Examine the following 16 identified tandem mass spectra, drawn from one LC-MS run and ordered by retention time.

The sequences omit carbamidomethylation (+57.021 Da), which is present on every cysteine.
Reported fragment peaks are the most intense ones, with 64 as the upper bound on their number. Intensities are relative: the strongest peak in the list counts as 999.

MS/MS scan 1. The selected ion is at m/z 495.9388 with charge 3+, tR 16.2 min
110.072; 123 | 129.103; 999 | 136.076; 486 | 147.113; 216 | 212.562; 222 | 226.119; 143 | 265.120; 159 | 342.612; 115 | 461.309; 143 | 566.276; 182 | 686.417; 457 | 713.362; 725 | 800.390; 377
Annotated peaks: 147.11 y1 | 461.31 y4 | 686.42 y6 | 713.36 b7 | 800.39 b8 | 129.10 a2 | 226.12 internal-PQ
Peptide call: GVRVDADSPQSVKK
ID confidence: 90%
Competing matches: none close
Monoisotopic mass: 1484.7947 Da; Measured neutral mass: 1484.795 Da; Residues the ladder does not order: G1-D7, P9-Q10, S11-K13

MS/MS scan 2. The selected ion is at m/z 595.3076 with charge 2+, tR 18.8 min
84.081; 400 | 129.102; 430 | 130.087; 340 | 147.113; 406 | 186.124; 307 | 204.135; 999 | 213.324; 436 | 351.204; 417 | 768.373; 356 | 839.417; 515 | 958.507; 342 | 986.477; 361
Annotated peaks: 147.11 y1 | 204.14 y2 | 351.20 y3 | 768.37 b10 | 839.42 b11 | 986.48 b12 | 129.10 y1-18 | 130.09 y1-17 | 186.12 y2-18 | 84.08 K-17 immonium
Peptide call: GRGPGGGTAGAFGK
ID confidence: 90%
Competing matches: none close
Monoisotopic mass: 1188.6000 Da; Measured neutral mass: 1188.601 Da; Residues the ladder does not order: G1-G10

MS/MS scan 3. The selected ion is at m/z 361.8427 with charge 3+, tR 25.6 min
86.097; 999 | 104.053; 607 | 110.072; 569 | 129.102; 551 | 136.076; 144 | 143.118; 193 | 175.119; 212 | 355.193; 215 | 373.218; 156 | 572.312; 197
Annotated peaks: 175.12 y1 | 373.22 y3 | 572.31 y5 | 355.19 y6^2 | 104.05 M immonium | 110.07 H immonium
Peptide call: MGWHAQPTR
ID confidence: 99%
Competing matches: none close
Monoisotopic mass: 1082.5080 Da; Measured neutral mass: 1082.506 Da; Residues the ladder does not order: M1-W3, A5-Q6, P7-T8

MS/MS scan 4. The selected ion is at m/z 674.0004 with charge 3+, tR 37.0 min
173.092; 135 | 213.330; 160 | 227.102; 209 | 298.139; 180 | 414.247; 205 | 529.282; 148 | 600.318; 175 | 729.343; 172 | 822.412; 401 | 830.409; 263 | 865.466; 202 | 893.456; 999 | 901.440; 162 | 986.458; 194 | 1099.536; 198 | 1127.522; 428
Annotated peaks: 414.25 y4 | 529.28 y5 | 600.32 y6 | 729.34 y7 | 830.41 y8 | 901.44 y9 | 1127.52 y11 | 822.41 b7 | 893.46 b8 | 865.47 a8 | 173.09 internal-TA | 227.10 internal-PE | 298.14 internal-APE
Peptide call: RHDQLTAAPEATEADAAPR
ID confidence: 90%
Competing matches: none close
Monoisotopic mass: 2018.9770 Da; Measured neutral mass: 2018.979 Da; Residues the ladder does not order: R1-A7, P9-E10, A16-R19

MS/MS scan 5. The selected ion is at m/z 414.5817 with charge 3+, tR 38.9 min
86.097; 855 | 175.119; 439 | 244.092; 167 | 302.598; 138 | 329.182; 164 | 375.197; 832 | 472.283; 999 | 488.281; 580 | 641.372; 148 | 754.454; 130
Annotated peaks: 175.12 y1 | 375.20 y3 | 488.28 y4 | 641.37 b6 | 754.45 b7 | 86.10 L/I immonium
Peptide call: ARKVGELLAER
ID confidence: 90%
Competing matches: none close
Monoisotopic mass: 1240.7252 Da; Measured neutral mass: 1240.723 Da; Residues the ladder does not order: A1-E6, A9-E10

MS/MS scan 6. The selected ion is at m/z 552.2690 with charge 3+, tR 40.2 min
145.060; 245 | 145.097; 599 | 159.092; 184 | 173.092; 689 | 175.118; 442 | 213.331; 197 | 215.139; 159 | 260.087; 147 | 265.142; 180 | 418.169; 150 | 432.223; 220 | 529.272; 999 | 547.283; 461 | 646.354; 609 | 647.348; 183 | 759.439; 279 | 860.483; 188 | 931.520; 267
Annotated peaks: 175.12 y1 | 432.22 y4 | 529.27 y5 | 265.14 y5^2 | 145.06 b2 | 260.09 b3 | 547.28 y11-17^2 | 159.09 W immonium
Peptide call: SGDWVRPGEAAPGEAR
ID confidence: 90%
Competing matches: none close
Monoisotopic mass: 1653.7859 Da; Measured neutral mass: 1653.785 Da; Residues the ladder does not order: S1-G2, W4-A11, G13-A15
Likely co-fragmented peptide: TAATIVSGEVR [z=2] - 173.09 b2 | 646.35 y6 | 759.44 y7 | 860.48 y8 | 931.52 y9

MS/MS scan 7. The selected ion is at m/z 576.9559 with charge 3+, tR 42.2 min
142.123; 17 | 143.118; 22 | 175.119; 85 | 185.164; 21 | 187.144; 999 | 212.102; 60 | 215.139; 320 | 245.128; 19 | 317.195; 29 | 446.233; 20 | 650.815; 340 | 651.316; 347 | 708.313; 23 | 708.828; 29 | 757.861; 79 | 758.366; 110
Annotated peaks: 175.12 y1 | 317.20 y3 | 446.23 y4 | 650.82 y12^2 | 757.86 y14^2 | 215.14 b2 | 187.14 a2 | 212.10 internal-PN | 651.32 y12^2+i | 758.37 y14^2+i
Peptide call: TLVDPNATDEAREAAR
ID confidence: 90%
Competing matches: none close
Monoisotopic mass: 1727.8438 Da; Measured neutral mass: 1727.846 Da; Residues the ladder does not order: T1-L2, V3-D4, P5-R12

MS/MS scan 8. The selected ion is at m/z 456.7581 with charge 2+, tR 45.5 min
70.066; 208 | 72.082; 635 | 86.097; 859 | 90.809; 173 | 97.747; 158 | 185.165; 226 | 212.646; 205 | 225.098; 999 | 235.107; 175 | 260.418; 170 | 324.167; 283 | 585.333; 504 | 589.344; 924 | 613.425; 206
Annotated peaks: 589.34 y5 | 225.10 b2 | 324.17 b3 | 70.07 P immonium | 72.08 V immonium | 86.10 L/I immonium
Peptide call: SHVPGFLR
ID confidence: 85%
Competing matches: none of these (prob. 15%)
Monoisotopic mass: 911.4977 Da; Measured neutral mass: 911.502 Da; Residues the ladder does not order: S1-H2, P4-R8

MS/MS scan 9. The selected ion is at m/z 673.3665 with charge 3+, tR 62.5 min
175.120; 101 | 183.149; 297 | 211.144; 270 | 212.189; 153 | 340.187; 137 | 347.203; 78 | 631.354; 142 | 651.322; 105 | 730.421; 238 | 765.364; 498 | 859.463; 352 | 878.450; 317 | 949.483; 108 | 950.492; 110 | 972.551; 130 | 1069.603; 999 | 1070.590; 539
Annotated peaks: 175.12 y1 | 347.20 y3 | 631.35 y6 | 730.42 y7 | 859.46 y8 | 972.55 y9 | 1069.60 y10 | 651.32 b7 | 765.36 b8 | 878.45 b9 | 949.48 b10 | 183.15 internal-PL-28 | 211.14 internal-PL | 340.19 internal-PLE | 950.49 b10+i
Peptide call: ATQHAAANLAPLEVNAVTAR
ID confidence: 99%
Competing matches: none close
Monoisotopic mass: 2017.0705 Da; Measured neutral mass: 2017.078 Da; Residues the ladder does not order: A1-A7, N15-V17, T18-A19

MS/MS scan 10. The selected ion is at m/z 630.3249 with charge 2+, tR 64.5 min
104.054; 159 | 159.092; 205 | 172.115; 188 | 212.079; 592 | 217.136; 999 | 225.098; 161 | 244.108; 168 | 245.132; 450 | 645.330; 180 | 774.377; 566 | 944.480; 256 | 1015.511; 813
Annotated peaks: 645.33 y6 | 774.38 y7 | 944.48 y9 | 1015.51 y10 | 245.13 b2 | 217.14 a2 | 104.05 M immonium
Peptide call: MLAGLEEVNAGR
ID confidence: 90%
Competing matches: none close
Monoisotopic mass: 1258.6340 Da; Measured neutral mass: 1258.635 Da; Residues the ladder does not order: M1-L2, G4-L5, E7-R12

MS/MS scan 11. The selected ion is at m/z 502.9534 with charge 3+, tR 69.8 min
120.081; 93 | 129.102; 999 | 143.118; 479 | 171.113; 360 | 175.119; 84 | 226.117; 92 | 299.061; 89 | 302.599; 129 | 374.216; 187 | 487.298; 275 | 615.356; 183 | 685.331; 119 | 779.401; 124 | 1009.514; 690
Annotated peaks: 175.12 y1 | 374.22 y3 | 487.30 y4 | 615.36 y5 | 171.11 b2 | 779.40 b8 | 143.12 a2
Peptide call: VAHLASEALQLAQR
ID confidence: 90%
Competing matches: none close
Monoisotopic mass: 1505.8314 Da; Measured neutral mass: 1505.838 Da; Residues the ladder does not order: V1-A2, H3-A8, A12-Q13

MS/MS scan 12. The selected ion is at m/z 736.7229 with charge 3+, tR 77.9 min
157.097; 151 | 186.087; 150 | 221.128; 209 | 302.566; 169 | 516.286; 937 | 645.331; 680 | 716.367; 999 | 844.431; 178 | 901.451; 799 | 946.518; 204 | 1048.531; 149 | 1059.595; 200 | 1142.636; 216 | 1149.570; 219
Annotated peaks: 516.29 y5 | 645.33 y6 | 716.37 y7 | 844.43 y8 | 901.45 y9 | 1048.53 y10 | 1149.57 y11 | 157.10 b2 | 946.52 b10 | 1059.60 b11 | 1142.64 b12-18 | 186.09 internal-GQ
Peptide call: VGAGLSHPNILTFGQAEGANVR
ID confidence: 90%
Competing matches: none close
Monoisotopic mass: 2207.1447 Da; Measured neutral mass: 2207.147 Da; Residues the ladder does not order: V1-G2, A3-I10, G18-R22

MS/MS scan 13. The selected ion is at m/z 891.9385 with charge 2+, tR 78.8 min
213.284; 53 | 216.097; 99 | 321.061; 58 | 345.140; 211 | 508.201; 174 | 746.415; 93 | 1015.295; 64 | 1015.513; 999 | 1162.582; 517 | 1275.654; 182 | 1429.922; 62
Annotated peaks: 746.42 y7 | 1015.51 y10 | 1162.58 y11 | 1275.65 y12 | 216.10 b2 | 345.14 b3 | 508.20 b4
Peptide call: TNEYLFPGDVAAQTTR
ID confidence: 90%
Competing matches: none close
Monoisotopic mass: 1781.8584 Da; Measured neutral mass: 1781.862 Da; Residues the ladder does not order: T1-N2, P7-D9, V10-R16

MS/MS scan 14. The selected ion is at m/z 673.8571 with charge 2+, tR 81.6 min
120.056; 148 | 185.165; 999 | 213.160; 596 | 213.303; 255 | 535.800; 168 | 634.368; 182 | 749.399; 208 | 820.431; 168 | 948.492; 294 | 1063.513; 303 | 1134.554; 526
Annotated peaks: 634.37 y6 | 749.40 y7 | 820.43 y8 | 948.49 y10 | 1063.51 y11 | 1134.55 y12 | 213.16 b2 | 185.17 a2
Peptide call: VLADGAADAIFAGR
ID confidence: 90%
Competing matches: none close
Monoisotopic mass: 1345.6990 Da; Measured neutral mass: 1345.700 Da; Residues the ladder does not order: V1-L2, G5-A6, A9-R14

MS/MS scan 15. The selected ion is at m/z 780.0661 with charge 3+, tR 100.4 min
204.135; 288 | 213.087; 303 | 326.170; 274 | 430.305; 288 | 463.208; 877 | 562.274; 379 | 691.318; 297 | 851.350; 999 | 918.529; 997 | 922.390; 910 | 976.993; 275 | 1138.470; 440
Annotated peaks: 463.21 y4 | 562.27 y5 | 691.32 y6 | 851.35 y7 | 922.39 y8 | 1138.47 y10
Peptide call: KKLGLGLLETFSEACEVCAGR
ID confidence: 90%
Competing matches: none close
Monoisotopic mass: 2337.1821 Da; Measured neutral mass: 2337.176 Da; Residues the ladder does not order: K1-F11, S12-E13, C18-R21

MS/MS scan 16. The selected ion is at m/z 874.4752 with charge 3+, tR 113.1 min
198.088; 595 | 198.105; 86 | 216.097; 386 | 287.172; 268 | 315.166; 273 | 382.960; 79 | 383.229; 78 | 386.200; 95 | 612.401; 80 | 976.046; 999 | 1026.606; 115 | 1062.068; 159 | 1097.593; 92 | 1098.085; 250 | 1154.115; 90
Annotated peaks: 612.40 y5 | 1026.61 y9 | 976.05 y18^2 | 1062.07 y20^2 | 1097.59 y21^2 | 1154.12 y22^2 | 216.10 b3 | 315.17 b4 | 198.09 b3-18 | 287.17 a4 | 383.23 internal-TAIP
Peptide call: GSAVLAGDPGSWLLVGDETAIPAIRR
ID confidence: 90%
Competing matches: none close
Monoisotopic mass: 2620.3973 Da; Measured neutral mass: 2620.404 Da; Residues the ladder does not order: G1-A3, G7-D8, P9-D17, E18-I21, P22-R26

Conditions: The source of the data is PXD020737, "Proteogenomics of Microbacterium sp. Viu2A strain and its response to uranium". Source organism: Microbacterium sp. Recorded for this sample: strain: Viu2A. Enzymatic digestion was performed using trypsin. The measurements were made on Q Exactive HF.